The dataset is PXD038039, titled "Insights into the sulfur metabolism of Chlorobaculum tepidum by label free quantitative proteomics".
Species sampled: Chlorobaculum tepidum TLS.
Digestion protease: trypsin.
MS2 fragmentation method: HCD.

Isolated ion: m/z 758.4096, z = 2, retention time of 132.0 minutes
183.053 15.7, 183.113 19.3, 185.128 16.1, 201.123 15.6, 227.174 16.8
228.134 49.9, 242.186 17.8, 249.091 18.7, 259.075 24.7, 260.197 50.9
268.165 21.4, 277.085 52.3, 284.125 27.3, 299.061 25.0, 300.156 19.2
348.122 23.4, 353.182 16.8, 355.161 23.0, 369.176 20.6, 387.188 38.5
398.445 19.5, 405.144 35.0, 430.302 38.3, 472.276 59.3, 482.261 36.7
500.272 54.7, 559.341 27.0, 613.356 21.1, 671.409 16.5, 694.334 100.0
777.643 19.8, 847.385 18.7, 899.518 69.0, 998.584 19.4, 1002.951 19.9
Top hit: M[+15.9949]EAGIVPADALATIK [90%]
Modifications: oxidation on M1
Formula: C66H114N16O22S
Calculated mass: 1514.8014 Da
Bonds covered: 6 of 14
Precursor neutral mass: 1514.805 Da
Identified fragments: {"y9": 899.518, "b2": 277.085, "y2": 260.197, "b4": 405.144, "b3-CH4SO": 284.125, "b2-H2O": 259.075, "b3": 348.122, "int. PADA": 355.161, "int. VPA": 268.165, "y10": 998.584, "int. DAL": 300.156, "a2": 249.091, "y2-H2O": 242.186}